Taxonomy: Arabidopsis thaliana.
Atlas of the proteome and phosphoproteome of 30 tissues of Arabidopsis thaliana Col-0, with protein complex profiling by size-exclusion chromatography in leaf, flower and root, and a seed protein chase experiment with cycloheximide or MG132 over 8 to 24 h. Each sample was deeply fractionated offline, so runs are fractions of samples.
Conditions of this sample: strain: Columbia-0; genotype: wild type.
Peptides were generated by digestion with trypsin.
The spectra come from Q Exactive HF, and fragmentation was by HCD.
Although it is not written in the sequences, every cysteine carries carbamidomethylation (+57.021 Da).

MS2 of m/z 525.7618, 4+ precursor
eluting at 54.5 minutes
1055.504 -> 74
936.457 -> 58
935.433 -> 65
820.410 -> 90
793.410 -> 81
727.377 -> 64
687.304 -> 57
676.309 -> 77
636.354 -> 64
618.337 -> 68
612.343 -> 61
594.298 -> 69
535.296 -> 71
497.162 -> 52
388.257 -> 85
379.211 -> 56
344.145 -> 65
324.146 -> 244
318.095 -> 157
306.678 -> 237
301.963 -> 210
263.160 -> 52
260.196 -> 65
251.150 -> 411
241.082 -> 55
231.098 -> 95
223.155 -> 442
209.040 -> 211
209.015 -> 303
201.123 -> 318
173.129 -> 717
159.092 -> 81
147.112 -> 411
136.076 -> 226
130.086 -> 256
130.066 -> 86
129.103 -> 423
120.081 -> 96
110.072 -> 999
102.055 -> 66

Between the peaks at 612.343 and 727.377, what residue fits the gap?
The step is 115.034; aspartate (D) has residue mass 115.027 and matches it.

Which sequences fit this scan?
1. HIQGVTIHDGEWDSHGAIK (high)

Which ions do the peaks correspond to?
102.055 [immonium E]; 110.072 [immonium H]; 129.103 [y1-H2O]; 130.086 [y1-NH3]; 147.112 [y1]; 159.092 [immonium W]; 173.129 [VT-CO internal]; 201.123 [VT internal]; 223.155 [a2]; 251.150 [b2]; 260.196 [y2]; 263.160 [y5²⁺]; 306.678 [y6²⁺]; 379.211 [b3]; 388.257 [y4]; 535.296 [b5]; 594.298 [b11²⁺]; 612.343 [y6]; 618.337 [b6-H2O]; 636.354 [b6]; 676.309 [y12²⁺]; 727.377 [y7]

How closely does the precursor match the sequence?
Theoretical m/z = 525.7619, thus error = -0.2 ppm.

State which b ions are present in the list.
b2, b3, b5, b6 and b11.

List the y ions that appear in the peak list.
y1, y2, y4, y5, y6, y7 and y12.

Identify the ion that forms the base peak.
The ion immonium H gives the peak at m/z 110.072; it corresponds to the immonium ion of histidine.